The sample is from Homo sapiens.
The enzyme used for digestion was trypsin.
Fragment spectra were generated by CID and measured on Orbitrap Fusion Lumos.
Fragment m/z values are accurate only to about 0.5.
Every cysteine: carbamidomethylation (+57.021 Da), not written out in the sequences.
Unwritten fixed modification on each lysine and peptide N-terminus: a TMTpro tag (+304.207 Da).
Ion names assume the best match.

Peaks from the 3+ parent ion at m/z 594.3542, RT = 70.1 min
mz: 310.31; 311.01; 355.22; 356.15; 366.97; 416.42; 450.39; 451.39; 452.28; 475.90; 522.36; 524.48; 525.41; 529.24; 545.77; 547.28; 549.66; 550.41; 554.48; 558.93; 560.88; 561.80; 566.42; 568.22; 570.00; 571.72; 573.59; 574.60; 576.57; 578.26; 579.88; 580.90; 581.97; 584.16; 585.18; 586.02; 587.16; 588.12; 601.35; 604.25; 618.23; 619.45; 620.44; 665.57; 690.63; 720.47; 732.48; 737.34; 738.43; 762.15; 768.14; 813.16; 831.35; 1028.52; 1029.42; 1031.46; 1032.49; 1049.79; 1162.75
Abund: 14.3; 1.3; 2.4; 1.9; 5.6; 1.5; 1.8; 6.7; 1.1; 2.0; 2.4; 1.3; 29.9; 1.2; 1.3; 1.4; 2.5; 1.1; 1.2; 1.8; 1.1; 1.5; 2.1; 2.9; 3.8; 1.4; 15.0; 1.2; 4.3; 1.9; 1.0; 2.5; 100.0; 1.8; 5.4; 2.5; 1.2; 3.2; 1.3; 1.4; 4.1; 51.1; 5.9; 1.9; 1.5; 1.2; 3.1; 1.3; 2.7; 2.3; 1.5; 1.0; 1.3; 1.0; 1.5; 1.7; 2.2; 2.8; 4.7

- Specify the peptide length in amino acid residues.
  Peptide length = 11 residues.

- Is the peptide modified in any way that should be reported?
  No reportable modification.

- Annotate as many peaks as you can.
  310.31 y3^2
366.97 y4^2
451.39 y1
452.28 y1 13C
475.90 b6^2
522.36 y2
525.41 b7^2
581.97 b8^2
619.45 y3
620.44 y3 13C
1162.75 b8

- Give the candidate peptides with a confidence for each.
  {"SVVCEAVIPAK": "99%"}

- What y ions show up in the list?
  y1, y2, y3 and y4.

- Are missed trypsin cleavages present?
  None present.

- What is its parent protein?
  3-hydroxy-3-methylglutaryl-coenzyme A reductase (HMGCR, P04035), residues 705 to 715.